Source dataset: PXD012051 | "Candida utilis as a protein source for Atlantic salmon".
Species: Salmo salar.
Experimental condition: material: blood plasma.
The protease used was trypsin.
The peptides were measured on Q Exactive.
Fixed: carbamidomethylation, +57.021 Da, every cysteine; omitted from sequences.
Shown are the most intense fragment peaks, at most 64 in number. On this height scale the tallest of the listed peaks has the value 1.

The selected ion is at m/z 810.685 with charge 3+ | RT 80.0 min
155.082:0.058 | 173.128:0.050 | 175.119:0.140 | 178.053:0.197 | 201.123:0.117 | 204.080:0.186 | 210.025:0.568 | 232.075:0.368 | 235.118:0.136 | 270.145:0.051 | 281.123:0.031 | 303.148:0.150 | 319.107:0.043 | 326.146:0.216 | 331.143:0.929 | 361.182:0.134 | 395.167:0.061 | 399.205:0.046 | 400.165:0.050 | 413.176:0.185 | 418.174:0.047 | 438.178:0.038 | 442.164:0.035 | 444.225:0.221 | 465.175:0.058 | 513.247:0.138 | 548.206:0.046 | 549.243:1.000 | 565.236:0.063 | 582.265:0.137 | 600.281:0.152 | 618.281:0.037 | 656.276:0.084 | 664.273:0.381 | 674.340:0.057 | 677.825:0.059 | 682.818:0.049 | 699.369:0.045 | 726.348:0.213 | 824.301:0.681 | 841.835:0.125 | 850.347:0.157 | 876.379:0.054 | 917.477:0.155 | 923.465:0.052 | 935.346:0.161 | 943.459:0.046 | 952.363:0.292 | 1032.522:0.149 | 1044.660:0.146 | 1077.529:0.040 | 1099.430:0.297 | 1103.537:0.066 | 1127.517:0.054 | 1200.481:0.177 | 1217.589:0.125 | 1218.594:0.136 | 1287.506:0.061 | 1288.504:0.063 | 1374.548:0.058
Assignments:
* 175.12 = y(1)
* 361.18 = y(3)
* 549.24 = y(5)
* 664.27 = y(6)
* 824.30 = y(7)
* 952.36 = y(8)
* 1099.43 = y(9)
* 1200.48 = y(10)
* 1287.51 = y(11)
* 1374.55 = y(12)
* 850.35 = y(16)++
* 232.08 = b(2)
* 331.14 = b(3)
* 444.23 = b(4)
* 618.28 = b(6)
* 935.35 = y(8)-NH3
* 841.84 = y(16)-NH3++
* 513.25 = b(5)-H2O
* 600.28 = b(6)-H2O
* 204.08 = a(2)
* 303.15 = a(3)
* 155.08 = internal PG
* 173.13 = internal IS-CO
* 201.12 = internal IS
* 326.15 = internal PGGN
* 413.18 = internal PGGNS
* 1288.50 = y(11) M+1
Best match: CAVISSIPGGNSSTFQCN(deam)GMEGR
Match confidence: near certain
Lower-ranked matches: none in contention
PTMs: deamidation on N18
Chemical formula: C97H156N30O37S3
Monoisotopic mass: 2429.0410 Da
Backbone bonds with an ion: 15 of 22
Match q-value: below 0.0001
Taxon: Salmo salar